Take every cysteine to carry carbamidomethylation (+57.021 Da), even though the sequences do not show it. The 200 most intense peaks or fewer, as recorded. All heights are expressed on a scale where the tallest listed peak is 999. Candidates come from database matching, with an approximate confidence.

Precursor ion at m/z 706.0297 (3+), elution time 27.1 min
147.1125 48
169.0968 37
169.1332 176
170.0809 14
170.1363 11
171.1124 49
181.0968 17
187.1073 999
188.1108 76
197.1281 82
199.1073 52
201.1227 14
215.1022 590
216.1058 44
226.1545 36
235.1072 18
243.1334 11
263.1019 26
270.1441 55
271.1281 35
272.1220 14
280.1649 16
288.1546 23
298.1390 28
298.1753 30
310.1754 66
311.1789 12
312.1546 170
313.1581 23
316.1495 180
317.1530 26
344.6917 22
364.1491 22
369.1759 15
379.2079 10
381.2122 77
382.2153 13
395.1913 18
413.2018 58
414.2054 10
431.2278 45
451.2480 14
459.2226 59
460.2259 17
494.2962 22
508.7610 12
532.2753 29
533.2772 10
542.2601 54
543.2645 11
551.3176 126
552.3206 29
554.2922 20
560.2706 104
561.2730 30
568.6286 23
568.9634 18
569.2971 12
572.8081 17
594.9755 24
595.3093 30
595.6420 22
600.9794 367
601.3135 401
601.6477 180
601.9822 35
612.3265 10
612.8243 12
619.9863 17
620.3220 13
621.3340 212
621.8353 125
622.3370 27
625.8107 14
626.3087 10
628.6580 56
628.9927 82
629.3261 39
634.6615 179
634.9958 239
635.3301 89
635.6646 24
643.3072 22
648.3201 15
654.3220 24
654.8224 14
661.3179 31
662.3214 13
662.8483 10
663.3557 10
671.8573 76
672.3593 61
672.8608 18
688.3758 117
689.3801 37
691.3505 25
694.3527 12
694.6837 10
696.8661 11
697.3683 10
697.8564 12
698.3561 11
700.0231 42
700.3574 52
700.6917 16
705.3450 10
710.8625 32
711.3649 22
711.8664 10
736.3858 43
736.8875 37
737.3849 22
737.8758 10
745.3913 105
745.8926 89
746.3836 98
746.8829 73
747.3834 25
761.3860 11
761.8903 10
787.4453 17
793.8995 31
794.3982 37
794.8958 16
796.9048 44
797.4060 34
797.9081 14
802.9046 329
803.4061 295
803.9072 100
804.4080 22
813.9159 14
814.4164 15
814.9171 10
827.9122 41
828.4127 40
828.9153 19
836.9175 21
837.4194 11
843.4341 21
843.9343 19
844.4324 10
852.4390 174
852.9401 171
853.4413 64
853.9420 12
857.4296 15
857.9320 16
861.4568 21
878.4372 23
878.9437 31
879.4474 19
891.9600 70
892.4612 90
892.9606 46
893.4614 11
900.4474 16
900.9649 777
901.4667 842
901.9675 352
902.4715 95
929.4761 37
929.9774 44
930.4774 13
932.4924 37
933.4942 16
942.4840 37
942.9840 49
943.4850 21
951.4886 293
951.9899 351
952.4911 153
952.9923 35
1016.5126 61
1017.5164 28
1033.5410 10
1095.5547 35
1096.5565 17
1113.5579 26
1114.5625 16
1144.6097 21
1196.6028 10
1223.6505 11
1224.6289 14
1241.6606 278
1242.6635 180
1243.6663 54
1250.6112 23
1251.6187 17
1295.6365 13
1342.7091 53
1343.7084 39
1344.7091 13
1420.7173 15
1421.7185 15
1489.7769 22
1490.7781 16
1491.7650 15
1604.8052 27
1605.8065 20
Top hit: DVTPVDFTPKDNVHGLAYK, 0.99
PTMs: none | Formula: C96H146N24O30 | Monoisotopic mass: 2115.0637 Da | Bond coverage: 17 of 18 | Protein match: G patch domain-containing protein 1 (GPATCH1, Q9BRR8) | Residues: 221-239 | Protein's organism: Homo sapiens | Neutral mass: 2115.067 Da | Residues the ladder does not order: D1-V2
Ion assignments:
147.1125 → y1
310.1754 → y2
381.2122 → y3
494.2962 → y4
551.3176 → y5
688.3758 → y6
344.6917 → y6++
787.4453 → y7
451.2480 → y8++
1016.5126 → y9
508.7610 → y9++
1144.6097 → y10
572.8081 → y10++
1241.6606 → y11
621.3340 → y11++
1342.7091 → y12
671.8573 → y12++
1489.7769 → y13
745.3913 → y13++
1604.8052 → y14
802.9046 → y14++
852.4390 → y15++
900.9649 → y16++
600.9794 → y16+++
951.4886 → y17++
634.6615 → y17+++
215.1022 → b2
316.1495 → b3
413.2018 → b4
1223.6505 → y11-H2O
1224.6289 → y11-NH3
612.3265 → y11-H2O++
612.8243 → y11-NH3++
662.8483 → y12-H2O++
736.3858 → y13-H2O++
793.8995 → y14-H2O++
794.3982 → y14-NH3++
843.4341 → y15-H2O++
891.9600 → y16-H2O++
942.4840 → y17-H2O++
942.9840 → y17-NH3++
298.1390 → b3-H2O
395.1913 → b4-H2O
187.1073 → a2
288.1546 → a3
700.0231 → prec-H2O+++
169.1332 → PV-CO internal
171.1124 → GL internal
181.0968 → TP-H2O internal
197.1281 → PV internal
199.1073 → TP internal
201.1227 → VT internal
226.1545 → PK internal
235.1072 → AY internal
263.1019 → DF internal
280.1649 → VTP-H2O internal
298.1753 → VTP internal
312.1546 → PVD internal
364.1491 → DFT internal
379.2079 → HGLA internal
459.2226 → PVDF internal
554.2922 → PKDNV internal
560.2706 → PVDFT internal
691.3505 → PKDNVH internal
170.1363 → PV-CO internal isotope
188.1108 → a2 isotope
216.1058 → b2 isotope
311.1789 → y2 isotope
313.1581 → PVD internal isotope
317.1530 → b3 isotope
382.2153 → y3 isotope
414.2054 → b4 isotope
460.2259 → PVDF internal isotope
552.3206 → y5 isotope
561.2730 → PVDFT internal isotope
601.3135 → y16+++ isotope
601.6477 → y16+++ 2nd isotope
601.9822 → y16+++ 3rd isotope
621.8353 → y11++ isotope
622.3370 → y11++ 2nd isotope
634.9958 → y17+++ isotope
635.3301 → y17+++ 2nd isotope
635.6646 → y17+++ 3rd isotope
663.3557 → y12-H2O++ isotope
672.3593 → y12++ isotope
672.8608 → y12++ 2nd isotope
689.3801 → y6 isotope
700.3574 → prec-H2O+++ isotope
700.6917 → prec-H2O+++ 2nd isotope
736.8875 → y13-H2O++ isotope
737.3849 → y13-H2O++ 2nd isotope
745.8926 → y13++ isotope
794.8958 → y14-NH3++ isotope
803.4061 → y14++ isotope
803.9072 → y14++ 2nd isotope
804.4080 → y14++ 3rd isotope
843.9343 → y15-H2O++ isotope
844.4324 → y15-H2O++ 2nd isotope
852.9401 → y15++ isotope
853.4413 → y15++ 2nd isotope
853.9420 → y15++ 3rd isotope
892.4612 → y16-H2O++ isotope
892.9606 → y16-H2O++ 2nd isotope
893.4614 → y16-H2O++ 3rd isotope
901.4667 → y16++ isotope
901.9675 → y16++ 2nd isotope
902.4715 → y16++ 3rd isotope
943.4850 → y17-NH3++ isotope
951.9899 → y17++ isotope
952.4911 → y17++ 2nd isotope
952.9923 → y17++ 3rd isotope
1017.5164 → y9 isotope
1242.6635 → y11 isotope
1243.6663 → y11 2nd isotope
1343.7084 → y12 isotope
1344.7091 → y12 2nd isotope
1490.7781 → y13 isotope
1605.8065 → y14 isotope

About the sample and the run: Biological source: Homo sapiens. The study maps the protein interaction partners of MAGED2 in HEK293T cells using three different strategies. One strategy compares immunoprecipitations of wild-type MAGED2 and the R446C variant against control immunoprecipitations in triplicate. Digestion was done with trypsin. Peptides were fragmented with HCD.